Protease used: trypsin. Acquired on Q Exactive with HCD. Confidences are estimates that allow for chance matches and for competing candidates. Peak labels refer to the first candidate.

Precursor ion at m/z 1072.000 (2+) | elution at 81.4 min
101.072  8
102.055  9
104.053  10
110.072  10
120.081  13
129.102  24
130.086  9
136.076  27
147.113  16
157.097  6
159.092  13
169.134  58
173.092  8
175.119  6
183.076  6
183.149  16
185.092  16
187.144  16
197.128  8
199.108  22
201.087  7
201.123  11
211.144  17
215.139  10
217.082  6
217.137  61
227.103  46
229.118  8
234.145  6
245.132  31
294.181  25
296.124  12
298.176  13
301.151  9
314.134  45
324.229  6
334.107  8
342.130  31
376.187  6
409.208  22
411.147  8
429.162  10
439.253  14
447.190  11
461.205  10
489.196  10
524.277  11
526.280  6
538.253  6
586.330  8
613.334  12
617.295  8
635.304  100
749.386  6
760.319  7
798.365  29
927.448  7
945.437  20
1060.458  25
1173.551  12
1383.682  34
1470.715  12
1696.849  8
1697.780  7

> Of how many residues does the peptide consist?
18 residues in total.

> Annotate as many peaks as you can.
imm(E) 102.055, imm(M) 104.053, imm(F) 120.081, y1-H2O 129.102, y1-NH3 130.086, imm(Y) 136.076, y1 147.113, internal SP-CO 157.097, internal PI-CO 183.149, internal SP 185.092, internal PE-CO 199.108, internal ID-CO 201.123, internal PI 211.144, internal ES 217.082, a2 217.137, internal PE 227.103, internal ID 229.118, b2 245.132, y2 294.181, internal PES-H2O 296.124, internal SPI 298.176, internal PES 314.134, internal PII 324.229, internal MSD 334.107, internal DPE 342.130, internal IDF 376.187, y3 409.208, internal SDPE 429.162, internal PIID 439.253, b4 447.190, internal PEDF 489.196, y4 538.253, y5-H2O 617.295, y5 635.304, internal PIIDFY 749.386, b7 760.319, y6 798.365, y7 945.437, y8 1060.458, y9 1173.551, y11 1383.682, y12 1470.715

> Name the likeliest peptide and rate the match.
LMSDPESPIIDFYPEDFK (99%)

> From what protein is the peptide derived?
5'-3' exoribonuclease 2 homolog (Rat1, Q9VM71), residues 596 to 613.

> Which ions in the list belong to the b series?
b2, b4 and b7.